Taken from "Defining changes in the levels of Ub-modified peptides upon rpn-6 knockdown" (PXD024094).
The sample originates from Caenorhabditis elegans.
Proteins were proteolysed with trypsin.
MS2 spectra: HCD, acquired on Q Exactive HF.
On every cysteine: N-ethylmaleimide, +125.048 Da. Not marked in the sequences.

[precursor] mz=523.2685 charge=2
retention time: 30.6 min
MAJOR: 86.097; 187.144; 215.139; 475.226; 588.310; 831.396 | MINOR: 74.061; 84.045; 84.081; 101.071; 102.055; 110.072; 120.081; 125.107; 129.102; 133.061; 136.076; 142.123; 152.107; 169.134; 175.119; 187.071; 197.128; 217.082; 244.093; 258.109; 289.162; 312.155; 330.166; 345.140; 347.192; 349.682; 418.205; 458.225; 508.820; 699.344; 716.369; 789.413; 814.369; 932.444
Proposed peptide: LTDQLGEGGR
ID confidence: 0.99
Competing matches: none close
Modified residues: none
Elemental formula: C42H72N14O17
Error: +2.4 ppm
Matched intensity: 86%
Backbone bonds with an ion: 8 of 9
Observed mass: 1044.522 Da
Cleavage: one end was not made by the enzyme
Order not shown by the fragments: none
Interpreted peaks:
y1 175.12
y3 289.16
y4 418.21
y5 475.23
y6 588.31
y7 716.37
y8 831.40
y9 932.44
b2 215.14
b3 330.17
b4 458.23
y7-NH3 699.34
y7-H2O++ 349.68
y8-NH3 814.37
b2-H2O 197.13
b3-H2O 312.16
a2 187.14
int(GE) 187.07
int(TD) 217.08
int(DQ) 244.09
int(TDQ) 345.14
T immonium 74.06
E-H2O immonium 84.05
L/I immonium 86.10
Q immonium 101.07
E immonium 102.06